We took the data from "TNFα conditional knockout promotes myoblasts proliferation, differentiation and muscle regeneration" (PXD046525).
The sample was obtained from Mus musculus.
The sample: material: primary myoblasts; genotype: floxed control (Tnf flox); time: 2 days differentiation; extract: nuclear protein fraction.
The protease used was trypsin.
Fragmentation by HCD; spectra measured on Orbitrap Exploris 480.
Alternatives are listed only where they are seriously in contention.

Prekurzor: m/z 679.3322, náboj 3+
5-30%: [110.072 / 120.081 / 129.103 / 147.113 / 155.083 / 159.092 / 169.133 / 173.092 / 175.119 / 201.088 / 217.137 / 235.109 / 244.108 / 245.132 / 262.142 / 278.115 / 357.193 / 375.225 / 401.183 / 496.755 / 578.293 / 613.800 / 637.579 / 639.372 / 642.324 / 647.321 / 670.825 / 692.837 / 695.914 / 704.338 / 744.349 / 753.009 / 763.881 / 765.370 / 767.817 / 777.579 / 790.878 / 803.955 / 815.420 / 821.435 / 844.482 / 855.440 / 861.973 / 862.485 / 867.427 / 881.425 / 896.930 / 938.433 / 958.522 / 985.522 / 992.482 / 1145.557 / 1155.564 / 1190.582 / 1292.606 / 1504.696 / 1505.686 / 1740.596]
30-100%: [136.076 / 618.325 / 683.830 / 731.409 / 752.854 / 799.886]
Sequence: LMSSLPN(deam)FC(cam)GIFNHLER
Estimated confidence: high
Modified residues: deamidation on N7 and carbamidomethylation on C9; Bonds covered: 8 of 16; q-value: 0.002; From protein: KH domain-containing RNA-binding protein QKI (Qki, Q9QYS9); Precursor neutral mass: 2034.975 Da
Peaks accounted for: H immonium (110.072), F immonium (120.081), y1 (175.119), a2 (217.137), b2 (245.132), b4-18 (401.183), y11(2+) (704.338), b7 (744.349), y12(2+) (752.854), y6 (815.420), y8 (985.522), y9 (1145.557), y10 (1292.606), y12 (1504.696)